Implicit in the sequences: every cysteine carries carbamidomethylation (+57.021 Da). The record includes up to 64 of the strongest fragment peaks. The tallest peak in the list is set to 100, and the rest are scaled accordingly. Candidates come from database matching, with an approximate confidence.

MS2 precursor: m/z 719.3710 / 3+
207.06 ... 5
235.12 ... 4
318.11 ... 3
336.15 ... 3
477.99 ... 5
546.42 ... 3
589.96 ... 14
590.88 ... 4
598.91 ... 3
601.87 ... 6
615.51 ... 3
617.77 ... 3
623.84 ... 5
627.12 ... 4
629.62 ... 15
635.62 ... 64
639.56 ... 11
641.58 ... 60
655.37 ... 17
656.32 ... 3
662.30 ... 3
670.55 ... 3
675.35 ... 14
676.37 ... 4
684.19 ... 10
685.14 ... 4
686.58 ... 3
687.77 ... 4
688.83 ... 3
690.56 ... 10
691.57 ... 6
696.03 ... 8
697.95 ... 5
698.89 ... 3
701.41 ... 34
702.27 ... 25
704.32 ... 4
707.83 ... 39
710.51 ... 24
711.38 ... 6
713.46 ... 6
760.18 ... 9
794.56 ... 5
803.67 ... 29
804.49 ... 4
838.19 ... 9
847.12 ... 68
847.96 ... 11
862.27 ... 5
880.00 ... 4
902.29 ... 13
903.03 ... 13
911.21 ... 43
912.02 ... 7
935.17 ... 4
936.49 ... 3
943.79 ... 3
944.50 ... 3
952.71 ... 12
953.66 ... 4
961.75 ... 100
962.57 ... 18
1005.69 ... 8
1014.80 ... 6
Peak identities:
  546.42 y9^2+
  589.96 y10^2+ +S
  639.56 y11^2+ +V
  696.03 y12^2+ +L
  760.18 y13^2+ +Q
  803.67 y14^2+ +S
  847.12 y15^2+ +S
  911.21 y16^2+ +Q
  961.75 y17^2+ +T
  641.58 y17^3+
  690.56 y18^3+ +F
  235.12 b2 +SF
  336.15 b3 +T
  1005.69 b18^2+
  936.49 y8-H2O
  838.19 y15-H2O^2+
  952.71 y17-H2O^2+
  318.11 b3-H2O
  207.06 a2
Assignment: SFTQSSQLVSHQRVHTGEK
ID confidence: good, 90%
Molecular formula: C91H146N30O31
Error: +6.6 ppm
Explained intensity: 48%
Cleavages seen: 11 of 18
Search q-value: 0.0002
Stretches of unproven order: H11-E18

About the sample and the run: Mass spectrometer: Orbitrap Fusion ETD. Fragmentation method: CID. Low-resolution MS/MS; allow 0.5 m/z on fragment masses. Source: synthetic peptides.